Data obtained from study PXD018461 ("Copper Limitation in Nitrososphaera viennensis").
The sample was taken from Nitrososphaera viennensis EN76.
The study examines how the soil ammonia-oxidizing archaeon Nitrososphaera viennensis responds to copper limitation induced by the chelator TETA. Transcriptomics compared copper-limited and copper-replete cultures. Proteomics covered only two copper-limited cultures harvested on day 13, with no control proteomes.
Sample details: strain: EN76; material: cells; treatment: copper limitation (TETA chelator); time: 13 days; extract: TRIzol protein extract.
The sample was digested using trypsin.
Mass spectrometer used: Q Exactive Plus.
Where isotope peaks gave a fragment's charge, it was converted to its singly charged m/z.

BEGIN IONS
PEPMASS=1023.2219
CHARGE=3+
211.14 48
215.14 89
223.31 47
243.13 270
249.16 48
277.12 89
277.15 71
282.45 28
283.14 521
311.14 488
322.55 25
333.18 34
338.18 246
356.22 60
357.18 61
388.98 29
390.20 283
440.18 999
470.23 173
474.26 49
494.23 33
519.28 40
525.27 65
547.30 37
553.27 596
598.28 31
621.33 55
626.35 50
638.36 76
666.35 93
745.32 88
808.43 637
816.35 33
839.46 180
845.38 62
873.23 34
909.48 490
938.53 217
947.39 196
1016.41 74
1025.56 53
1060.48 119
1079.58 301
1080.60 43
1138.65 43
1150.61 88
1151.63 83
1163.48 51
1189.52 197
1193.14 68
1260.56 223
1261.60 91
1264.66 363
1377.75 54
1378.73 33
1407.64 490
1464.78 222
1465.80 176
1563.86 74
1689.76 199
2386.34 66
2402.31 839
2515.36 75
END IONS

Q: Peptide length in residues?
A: 28 residues.

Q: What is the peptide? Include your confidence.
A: YFELLPITDKANVVSLNAGLTPLQHADK (confidence 99%)

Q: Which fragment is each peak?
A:
- y_3, 333.18
- y_4, 470.23
- y_7, 808.43
- y_8, 909.48
- y_10, 1079.58
- y_11, 1150.61
- y_12, 1264.66
- y_13, 1377.75
- y_14, 1464.78
- y_15, 1563.86
- y_23, 2402.31
- y_24, 2515.36
- b_2, 311.14
- b_3, 440.18
- b_4, 553.27
- b_5, 666.35
- y_23-NH3^2, 1193.14
- a_2, 283.14
- a_4, 525.27
- a_5, 638.36
- internal LP, 211.14
- internal IT, 215.14
- internal EL, 243.13
- internal FE, 277.12
- internal ELL, 356.22
- internal FEL, 390.20
- internal PLQHA, 547.30
- internal PITDKA, 626.35